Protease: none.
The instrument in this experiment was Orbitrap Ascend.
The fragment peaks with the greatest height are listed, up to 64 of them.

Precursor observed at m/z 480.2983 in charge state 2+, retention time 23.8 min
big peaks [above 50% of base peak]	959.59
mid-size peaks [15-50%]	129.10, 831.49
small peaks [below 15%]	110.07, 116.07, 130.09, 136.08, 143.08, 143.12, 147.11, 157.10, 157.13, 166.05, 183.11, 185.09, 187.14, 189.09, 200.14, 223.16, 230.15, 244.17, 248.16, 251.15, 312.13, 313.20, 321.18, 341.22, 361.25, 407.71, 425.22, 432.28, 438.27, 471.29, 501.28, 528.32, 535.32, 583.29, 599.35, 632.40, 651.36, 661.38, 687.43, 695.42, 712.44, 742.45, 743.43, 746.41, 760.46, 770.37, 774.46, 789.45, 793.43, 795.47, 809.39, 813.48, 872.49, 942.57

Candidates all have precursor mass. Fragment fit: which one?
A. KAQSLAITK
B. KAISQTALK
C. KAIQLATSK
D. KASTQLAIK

Answer: A, KAQSLAITK. Matched b and y ion counts: 12 for A, 7 for B, 5 for C and 5 for D.

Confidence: confident
Fragment assignments:
y1-H2O	129.10
y1-NH3	130.09
y1	147.11
b2-NH3	183.11
b2	200.14
y2-H2O	230.15
y2	248.16
y3	361.25
y4	432.28
precursor-H2O^2+	471.29
b5	528.32
b6	599.35
y6	632.40
b7-NH3	695.42
b7	712.44
y7-H2O	742.45
y7-NH3	743.43
y7	760.46
b8-H2O	795.47
b8	813.48
y8	831.49
precursor	959.59